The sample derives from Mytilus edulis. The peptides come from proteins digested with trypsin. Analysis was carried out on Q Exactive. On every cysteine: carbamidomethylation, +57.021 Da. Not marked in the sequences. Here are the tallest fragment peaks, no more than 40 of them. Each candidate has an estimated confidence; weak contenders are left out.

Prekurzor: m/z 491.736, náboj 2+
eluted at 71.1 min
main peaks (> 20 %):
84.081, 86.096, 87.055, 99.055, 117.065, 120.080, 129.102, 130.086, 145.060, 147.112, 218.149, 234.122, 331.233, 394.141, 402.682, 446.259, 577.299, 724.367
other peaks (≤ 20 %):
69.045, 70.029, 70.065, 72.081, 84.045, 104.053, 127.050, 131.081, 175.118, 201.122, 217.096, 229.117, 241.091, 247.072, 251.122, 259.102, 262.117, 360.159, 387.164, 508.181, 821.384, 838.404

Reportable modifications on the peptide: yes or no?
No modifications to list.

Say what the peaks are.
147.112  y(1)
218.149  y(2)
331.233  y(3)
446.259  y(4)
577.299  y(5)
724.367  y(6)
838.404  y(7)
145.060  b(2)
259.102  b(3)
129.102  y(1)-H2O
130.086  y(1)-NH3
201.122  y(2)-NH3
821.384  y(7)-NH3
127.050  b(2)-H2O
241.091  b(3)-H2O
117.065  a(2)
229.117  internal DI
234.122  internal NF-CO
247.072  internal MD
262.117  internal NF
360.159  internal MDI
394.141  internal FMD
508.181  internal NFMD
84.081  imm K-NH3
86.096  imm L/I
87.055  imm N
104.053  imm M
120.080  imm F

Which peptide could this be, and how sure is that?
GSNFMDIAK [very strong]

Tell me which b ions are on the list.
b2 and b3.

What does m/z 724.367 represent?
m/z 724.367 = y(6); the last 6 residues (FMDIAK), charge 1+.

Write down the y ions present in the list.
y1, y2, y3, y4, y5, y6 and y7.